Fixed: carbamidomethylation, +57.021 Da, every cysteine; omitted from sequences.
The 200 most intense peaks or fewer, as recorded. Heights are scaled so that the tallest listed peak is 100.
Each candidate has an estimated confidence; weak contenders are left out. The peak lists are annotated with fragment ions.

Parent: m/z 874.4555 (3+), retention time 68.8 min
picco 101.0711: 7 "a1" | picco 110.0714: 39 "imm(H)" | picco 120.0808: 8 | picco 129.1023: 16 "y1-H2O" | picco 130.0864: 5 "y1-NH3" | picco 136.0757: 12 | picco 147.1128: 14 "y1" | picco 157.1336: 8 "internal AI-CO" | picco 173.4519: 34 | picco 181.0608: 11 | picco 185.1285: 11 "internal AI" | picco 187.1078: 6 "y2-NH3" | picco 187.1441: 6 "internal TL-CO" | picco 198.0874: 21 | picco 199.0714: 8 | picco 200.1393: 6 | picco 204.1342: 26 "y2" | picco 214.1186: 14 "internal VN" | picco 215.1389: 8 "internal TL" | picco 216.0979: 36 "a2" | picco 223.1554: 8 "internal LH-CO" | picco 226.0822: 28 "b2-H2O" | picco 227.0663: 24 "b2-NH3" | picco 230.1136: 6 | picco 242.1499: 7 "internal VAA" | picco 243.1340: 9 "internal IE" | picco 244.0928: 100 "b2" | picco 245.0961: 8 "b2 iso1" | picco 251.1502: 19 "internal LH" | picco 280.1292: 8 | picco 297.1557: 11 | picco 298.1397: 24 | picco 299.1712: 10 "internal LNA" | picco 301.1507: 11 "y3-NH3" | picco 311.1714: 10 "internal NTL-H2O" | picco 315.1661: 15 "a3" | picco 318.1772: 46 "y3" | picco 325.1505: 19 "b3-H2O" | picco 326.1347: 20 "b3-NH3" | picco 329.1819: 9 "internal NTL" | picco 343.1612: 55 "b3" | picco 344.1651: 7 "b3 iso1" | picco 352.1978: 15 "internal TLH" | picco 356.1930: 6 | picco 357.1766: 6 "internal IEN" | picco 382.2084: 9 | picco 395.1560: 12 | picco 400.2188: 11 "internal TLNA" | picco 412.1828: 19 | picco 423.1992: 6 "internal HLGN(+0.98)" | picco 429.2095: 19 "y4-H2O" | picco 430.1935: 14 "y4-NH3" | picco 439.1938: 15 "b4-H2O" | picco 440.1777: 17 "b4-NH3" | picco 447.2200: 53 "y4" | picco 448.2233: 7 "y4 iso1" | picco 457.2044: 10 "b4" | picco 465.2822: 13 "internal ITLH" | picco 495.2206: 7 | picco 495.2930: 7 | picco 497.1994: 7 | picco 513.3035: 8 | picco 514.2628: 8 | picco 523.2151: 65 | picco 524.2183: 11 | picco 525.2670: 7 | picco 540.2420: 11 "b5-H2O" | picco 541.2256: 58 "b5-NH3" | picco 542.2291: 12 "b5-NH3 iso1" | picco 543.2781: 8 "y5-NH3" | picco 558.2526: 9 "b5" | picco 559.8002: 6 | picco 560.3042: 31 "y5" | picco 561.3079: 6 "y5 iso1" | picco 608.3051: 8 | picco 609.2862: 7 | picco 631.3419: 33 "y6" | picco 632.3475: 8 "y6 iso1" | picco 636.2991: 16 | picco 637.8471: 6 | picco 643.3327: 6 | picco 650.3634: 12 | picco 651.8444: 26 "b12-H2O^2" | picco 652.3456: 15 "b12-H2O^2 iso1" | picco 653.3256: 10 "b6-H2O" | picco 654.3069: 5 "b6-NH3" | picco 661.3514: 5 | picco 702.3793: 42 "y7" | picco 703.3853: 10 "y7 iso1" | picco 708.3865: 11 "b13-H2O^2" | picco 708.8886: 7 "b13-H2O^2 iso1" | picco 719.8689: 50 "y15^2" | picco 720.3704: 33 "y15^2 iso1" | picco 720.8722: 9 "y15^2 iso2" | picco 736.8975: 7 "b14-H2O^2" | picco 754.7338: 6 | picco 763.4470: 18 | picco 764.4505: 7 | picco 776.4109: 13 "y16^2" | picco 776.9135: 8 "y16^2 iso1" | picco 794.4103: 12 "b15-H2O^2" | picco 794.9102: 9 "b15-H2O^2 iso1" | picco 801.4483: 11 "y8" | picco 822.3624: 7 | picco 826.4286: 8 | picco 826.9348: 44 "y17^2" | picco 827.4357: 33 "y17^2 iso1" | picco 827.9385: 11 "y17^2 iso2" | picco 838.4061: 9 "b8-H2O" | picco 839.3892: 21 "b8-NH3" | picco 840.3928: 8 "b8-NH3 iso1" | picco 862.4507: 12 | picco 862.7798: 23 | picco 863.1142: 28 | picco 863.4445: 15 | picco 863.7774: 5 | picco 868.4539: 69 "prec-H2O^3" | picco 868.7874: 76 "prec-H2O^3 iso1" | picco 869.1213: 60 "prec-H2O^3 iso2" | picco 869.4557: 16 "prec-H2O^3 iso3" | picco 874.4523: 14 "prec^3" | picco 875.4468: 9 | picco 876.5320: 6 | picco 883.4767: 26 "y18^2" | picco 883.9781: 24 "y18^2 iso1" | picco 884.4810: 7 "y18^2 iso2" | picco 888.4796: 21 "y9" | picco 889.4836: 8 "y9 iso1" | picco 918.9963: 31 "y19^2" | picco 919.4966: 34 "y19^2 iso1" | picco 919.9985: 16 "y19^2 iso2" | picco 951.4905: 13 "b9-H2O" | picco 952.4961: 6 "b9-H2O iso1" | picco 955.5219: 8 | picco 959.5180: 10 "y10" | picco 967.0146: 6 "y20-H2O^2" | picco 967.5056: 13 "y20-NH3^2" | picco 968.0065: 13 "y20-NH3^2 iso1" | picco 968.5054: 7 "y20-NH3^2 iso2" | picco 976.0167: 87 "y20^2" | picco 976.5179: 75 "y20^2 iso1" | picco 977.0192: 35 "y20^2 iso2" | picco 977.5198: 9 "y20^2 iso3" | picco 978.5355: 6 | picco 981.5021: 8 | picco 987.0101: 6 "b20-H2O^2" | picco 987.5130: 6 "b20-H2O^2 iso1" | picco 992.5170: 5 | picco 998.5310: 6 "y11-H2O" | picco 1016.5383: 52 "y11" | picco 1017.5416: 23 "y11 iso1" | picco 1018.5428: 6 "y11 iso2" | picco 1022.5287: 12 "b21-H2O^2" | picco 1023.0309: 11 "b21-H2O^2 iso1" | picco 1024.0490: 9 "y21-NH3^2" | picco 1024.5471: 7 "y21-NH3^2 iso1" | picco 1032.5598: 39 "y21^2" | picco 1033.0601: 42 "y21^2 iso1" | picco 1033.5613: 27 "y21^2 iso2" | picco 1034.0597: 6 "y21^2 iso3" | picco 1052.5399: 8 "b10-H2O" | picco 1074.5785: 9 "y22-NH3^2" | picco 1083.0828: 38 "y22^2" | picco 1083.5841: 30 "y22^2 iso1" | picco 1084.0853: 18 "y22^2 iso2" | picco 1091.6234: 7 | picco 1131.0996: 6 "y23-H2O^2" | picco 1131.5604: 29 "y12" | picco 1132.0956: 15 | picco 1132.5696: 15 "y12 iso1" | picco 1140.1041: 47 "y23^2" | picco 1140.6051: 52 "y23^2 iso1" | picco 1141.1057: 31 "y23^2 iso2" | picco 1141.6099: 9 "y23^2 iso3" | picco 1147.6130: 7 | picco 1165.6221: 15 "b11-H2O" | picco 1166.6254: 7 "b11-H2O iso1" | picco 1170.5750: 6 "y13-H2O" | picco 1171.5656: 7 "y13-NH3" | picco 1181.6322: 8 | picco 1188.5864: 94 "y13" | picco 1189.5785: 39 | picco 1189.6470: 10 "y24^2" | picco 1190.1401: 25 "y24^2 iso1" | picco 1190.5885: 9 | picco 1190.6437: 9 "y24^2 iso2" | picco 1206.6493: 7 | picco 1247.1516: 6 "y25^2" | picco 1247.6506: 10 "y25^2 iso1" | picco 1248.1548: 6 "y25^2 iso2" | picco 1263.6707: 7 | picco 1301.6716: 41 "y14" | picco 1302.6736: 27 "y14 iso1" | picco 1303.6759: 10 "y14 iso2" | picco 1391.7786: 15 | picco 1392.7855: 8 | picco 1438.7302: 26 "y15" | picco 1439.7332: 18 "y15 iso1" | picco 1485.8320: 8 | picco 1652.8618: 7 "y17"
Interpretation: QDVNTLNAITLHLGN(+0.98)GASVAAIENGK
Confidence: confident, 99%
Monoisotopic mass: 2620.3457 Da; Error: -0.4 ppm; Matched intensity: 81%; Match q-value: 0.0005; Precursor neutral mass: 2620.345 Da; Order not fixed by the main ion series: none

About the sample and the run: Organisms in this study: Sulfurospirillum multivorans and Sulfurospirillum cavolei NBRC 109482. The digestion used trypsin. Fragment spectra were generated by HCD and measured on Orbitrap Fusion.